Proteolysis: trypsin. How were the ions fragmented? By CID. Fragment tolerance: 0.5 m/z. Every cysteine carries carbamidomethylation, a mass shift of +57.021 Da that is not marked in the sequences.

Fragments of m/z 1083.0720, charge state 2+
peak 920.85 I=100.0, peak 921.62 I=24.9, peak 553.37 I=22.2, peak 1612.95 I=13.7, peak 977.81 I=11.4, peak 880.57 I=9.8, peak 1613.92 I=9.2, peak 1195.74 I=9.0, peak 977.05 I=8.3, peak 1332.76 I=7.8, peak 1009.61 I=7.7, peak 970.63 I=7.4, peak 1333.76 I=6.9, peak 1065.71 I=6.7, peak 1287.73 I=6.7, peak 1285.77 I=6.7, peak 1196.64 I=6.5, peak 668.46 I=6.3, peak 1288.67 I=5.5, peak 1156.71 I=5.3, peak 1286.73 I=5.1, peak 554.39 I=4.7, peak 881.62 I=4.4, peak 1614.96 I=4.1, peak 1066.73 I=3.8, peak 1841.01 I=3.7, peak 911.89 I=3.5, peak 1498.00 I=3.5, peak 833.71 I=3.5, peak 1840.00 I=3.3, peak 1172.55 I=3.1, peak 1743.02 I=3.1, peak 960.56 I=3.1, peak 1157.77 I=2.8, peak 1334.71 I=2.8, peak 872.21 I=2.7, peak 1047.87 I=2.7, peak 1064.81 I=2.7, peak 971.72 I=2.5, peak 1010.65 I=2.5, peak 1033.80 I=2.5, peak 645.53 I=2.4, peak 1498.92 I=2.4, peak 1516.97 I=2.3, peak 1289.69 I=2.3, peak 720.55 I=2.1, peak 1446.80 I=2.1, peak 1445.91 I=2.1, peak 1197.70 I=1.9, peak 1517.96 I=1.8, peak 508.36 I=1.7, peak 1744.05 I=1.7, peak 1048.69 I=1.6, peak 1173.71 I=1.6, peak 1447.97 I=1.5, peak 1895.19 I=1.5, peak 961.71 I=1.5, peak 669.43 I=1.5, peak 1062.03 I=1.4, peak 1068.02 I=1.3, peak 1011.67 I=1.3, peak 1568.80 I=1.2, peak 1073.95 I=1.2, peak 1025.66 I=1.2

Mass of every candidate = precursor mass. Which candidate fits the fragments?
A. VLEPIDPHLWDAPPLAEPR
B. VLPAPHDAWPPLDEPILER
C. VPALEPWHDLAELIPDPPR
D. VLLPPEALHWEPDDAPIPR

It is D, VLLPPEALHWEPDDAPIPR. For the b and y ions, the match counts are 4 for A, 2 for B, 1 for C and 21 for D.

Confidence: 99%
Marked peaks:
- y16++, 920.85
- y5+, 553.37
- b14+, 1612.95
- y8+, 880.57
- b14+ isotope, 1613.92
- y10+, 1195.74
- y17++, 977.05
- y11+, 1332.76
- y9+, 1009.61
- b9+, 970.63
- y11+ isotope, 1333.76
- b11+, 1285.77
- y10+ isotope, 1196.64
- y6+, 668.46
- b10+, 1156.71
- b11+ isotope, 1286.73
- y5+ isotope, 554.39
- y8+ isotope, 881.62
- y16+ isotope, 1841.01
- b13+, 1498.00
- b8+, 833.71
- y16+, 1840.00
- y15+, 1743.02
- b10+ isotope, 1157.77
- y15++, 872.21
- b9+ isotope, 971.72
- y9+ isotope, 1010.65
- y18++, 1033.80
- y13+, 1516.97
- b7+, 720.55
- y12+ isotope, 1446.80
- y12+, 1445.91
- y13+ isotope, 1517.96
- y15+ isotope, 1744.05
- y6+ isotope, 669.43